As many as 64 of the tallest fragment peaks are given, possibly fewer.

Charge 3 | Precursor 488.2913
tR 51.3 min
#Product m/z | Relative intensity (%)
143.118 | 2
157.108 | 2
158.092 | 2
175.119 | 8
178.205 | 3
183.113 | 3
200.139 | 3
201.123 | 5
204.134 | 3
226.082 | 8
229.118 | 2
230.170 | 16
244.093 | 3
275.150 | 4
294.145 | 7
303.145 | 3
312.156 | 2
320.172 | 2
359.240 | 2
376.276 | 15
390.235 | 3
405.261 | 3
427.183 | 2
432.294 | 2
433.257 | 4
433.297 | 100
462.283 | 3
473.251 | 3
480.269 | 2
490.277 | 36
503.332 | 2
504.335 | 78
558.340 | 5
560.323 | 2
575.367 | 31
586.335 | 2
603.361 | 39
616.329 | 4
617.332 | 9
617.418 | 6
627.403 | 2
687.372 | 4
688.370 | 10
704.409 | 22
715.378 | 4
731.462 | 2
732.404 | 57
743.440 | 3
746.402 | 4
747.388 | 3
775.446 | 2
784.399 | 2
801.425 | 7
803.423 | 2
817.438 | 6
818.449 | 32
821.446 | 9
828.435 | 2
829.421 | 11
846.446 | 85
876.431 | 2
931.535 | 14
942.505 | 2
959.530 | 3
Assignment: RYLGIENLAGK[+229.1629] - 99%
Modifications: a TMT 6/10/11-plex tag on K11; Chemical formula: C63[13C]4H112N17[15N]O18; Error: +1.0 ppm; Matched intensity: 82%; Backbone bonds with an ion: 9 of 10; From protein: Urocanate hydratase (Uroc1, Q8VC12); Precursor neutral mass: 1461.852 Da; Stretches of unproven order: R1-Y2
Peak assignments: 226.082 (int(EN-H2O)), 230.170 (cleaved tag), 244.093 (int(EN)), 303.145 (b2-NH3), 320.172 (b2), 376.276 (y1), 405.261 (a3), 433.257 (b3), 433.297 (y2), 462.283 (a4), 473.251 (b4-NH3), 480.269 (b8²⁺), 490.277 (b4), 504.335 (y3), 575.367 (a5), 586.335 (b5-NH3), 603.361 (b5), 617.418 (y4), 704.409 (a6), 715.378 (b6-NH3), 731.462 (y5), 732.404 (b6), 818.449 (a7), 828.435 (b7-H2O), 829.421 (b7-NH3), 846.446 (b7), 931.535 (a8), 942.505 (b8-NH3), 959.530 (b8)

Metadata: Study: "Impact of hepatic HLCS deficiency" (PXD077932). The analysed material came from Mus musculus. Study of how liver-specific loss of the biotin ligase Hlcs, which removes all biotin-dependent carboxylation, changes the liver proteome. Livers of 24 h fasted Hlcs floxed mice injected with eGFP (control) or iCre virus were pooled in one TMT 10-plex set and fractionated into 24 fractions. Digestion enzyme: trypsin. These are HCD spectra acquired on Orbitrap Fusion Lumos.